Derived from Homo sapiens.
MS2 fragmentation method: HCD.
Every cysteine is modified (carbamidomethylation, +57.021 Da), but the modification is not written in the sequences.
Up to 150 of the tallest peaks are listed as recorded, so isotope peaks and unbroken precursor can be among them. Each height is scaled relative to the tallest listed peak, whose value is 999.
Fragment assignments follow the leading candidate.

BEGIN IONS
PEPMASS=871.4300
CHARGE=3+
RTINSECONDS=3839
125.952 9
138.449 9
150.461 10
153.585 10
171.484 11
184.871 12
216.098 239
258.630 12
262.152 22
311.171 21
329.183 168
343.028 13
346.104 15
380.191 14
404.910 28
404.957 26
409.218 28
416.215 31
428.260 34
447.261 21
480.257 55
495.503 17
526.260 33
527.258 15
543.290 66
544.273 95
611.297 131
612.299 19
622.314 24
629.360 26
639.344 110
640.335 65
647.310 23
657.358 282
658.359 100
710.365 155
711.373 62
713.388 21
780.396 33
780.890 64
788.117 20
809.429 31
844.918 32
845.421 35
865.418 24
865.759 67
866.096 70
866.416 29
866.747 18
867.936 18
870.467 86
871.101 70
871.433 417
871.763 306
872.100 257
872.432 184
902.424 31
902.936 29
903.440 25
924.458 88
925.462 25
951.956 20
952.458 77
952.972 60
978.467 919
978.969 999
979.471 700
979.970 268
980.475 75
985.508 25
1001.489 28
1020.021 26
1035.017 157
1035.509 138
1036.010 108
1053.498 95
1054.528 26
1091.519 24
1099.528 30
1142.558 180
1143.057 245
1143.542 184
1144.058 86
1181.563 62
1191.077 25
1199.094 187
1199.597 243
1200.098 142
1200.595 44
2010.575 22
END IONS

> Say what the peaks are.
262.152  y2 +SR
409.218  y3 +F
480.257  y4 +A
611.297  y5 +M
710.365  y6 +V
809.429  y7 +V
924.458  y8 +D
1053.498  y9 +E
1181.563  y11 +GA
978.467  y18^2+
1035.017  y19^2+ +L
1142.558  y21^2+ +SQ
1199.094  y22^2+ +L
216.098  b2 +SQ
329.183  b3 +L
416.215  b4 +S
544.273  b5 +Q
657.358  b6 +L
780.396  b15^2+
844.918  b16^2+ +E
902.424  b17^2+ +D
951.956  b18^2+ +V
1001.489  b19^2+ +V
311.171  b3-H2O
526.260  b5-H2O
639.344  b6-H2O
640.335  b6-NH3
629.360  a6
865.418  p-H2O^3+
865.759  p-NH3^3+
871.433  p^3+
612.299  y5 isotope
658.359  b6 isotope
711.373  y6 isotope
845.421  b16^2+ isotope
866.096  p-NH3^3+ isotope
871.763  p^3+ isotope
872.100  p^3+ 2nd isotope
872.432  p^3+ 3rd isotope
925.462  y8 isotope
978.969  y18^2+ isotope
979.471  y18^2+ 2nd isotope
979.970  y18^2+ 3rd isotope
1143.057  y21^2+ isotope
1199.597  y22^2+ isotope
1200.098  y22^2+ 2nd isotope
1200.595  y22^2+ 3rd isotope

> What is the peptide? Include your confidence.
SQLSQLPPHSIDQGAEDVVMAFSR [0.99]

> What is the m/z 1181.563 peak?
The ion y11 gives the peak at m/z 1181.563; it corresponds to the last 11 residues (GAEDVVMAFSR), charge 1+.

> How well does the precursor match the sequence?
Calc. m/z 871.4306, error -0.7 ppm.

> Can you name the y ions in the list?
y2, y3, y4, y5, y6, y7, y8, y9, y11, y18, y19, y21 and y22.

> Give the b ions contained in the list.
b2, b3, b4, b5, b6, b15, b16, b17, b18 and b19.